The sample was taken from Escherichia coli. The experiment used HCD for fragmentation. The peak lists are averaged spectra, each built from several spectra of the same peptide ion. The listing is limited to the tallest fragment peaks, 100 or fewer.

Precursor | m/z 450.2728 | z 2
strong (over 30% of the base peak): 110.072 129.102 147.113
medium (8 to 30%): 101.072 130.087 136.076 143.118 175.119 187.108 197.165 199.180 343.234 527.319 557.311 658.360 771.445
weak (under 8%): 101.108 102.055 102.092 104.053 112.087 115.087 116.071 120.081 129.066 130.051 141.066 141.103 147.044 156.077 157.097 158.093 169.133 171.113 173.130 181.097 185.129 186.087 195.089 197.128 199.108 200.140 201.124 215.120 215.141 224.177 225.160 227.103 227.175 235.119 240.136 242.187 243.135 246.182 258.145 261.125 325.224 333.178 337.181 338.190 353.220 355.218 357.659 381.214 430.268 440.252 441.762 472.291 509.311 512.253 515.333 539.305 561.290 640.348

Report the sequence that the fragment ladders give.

The 2+ precursor ion, m/z 450.2728, has neutral mass 898.531 Da.

The y-ion series, read from the C-terminus, with a start of 19.018 (water plus a proton):
y1 147.113: +128.095 = K
y2 246.182: +99.069 = V
y3 343.234: +97.052 = P
y4 430.268: +87.034 = S
y5 527.319: +97.051 = P
y6 658.360: +131.041 = M
y7 771.445: +113.085 = L/I
Taking the last y ion from MH+ leaves 128.09 = K

b series, read from the N-terminus, starting from a proton (1.007):
b2 242.187: +241.180 = a gap that could be K + L/I
b ion 557.311: +315.124 = a gap that could be E + W
Final b -> MH+ less water: 324.22 = an unassigned stretch

KLMPSPVK matches; calculated mass 898.531 Da. Caveat: nothing in these steps tells L from I.

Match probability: 99%
Marked peaks:
101.108 a(1)
104.053 imm M
129.102 y(1)-H2O
130.087 y(1)-NH3
147.113 y(1)
224.177 b(2)-H2O
225.160 b(2)-NH3
242.187 b(2)
246.182 y(2)
325.224 y(3)-H2O
343.234 y(3)
355.218 b(3)-H2O
381.214 int(PSPV)
430.268 y(4)
441.762 precursor-NH3(2+)
509.311 y(5)-H2O
527.319 y(5)
539.305 b(5)-H2O
557.311 b(5)
640.348 y(6)-H2O
658.360 y(6)
771.445 y(7)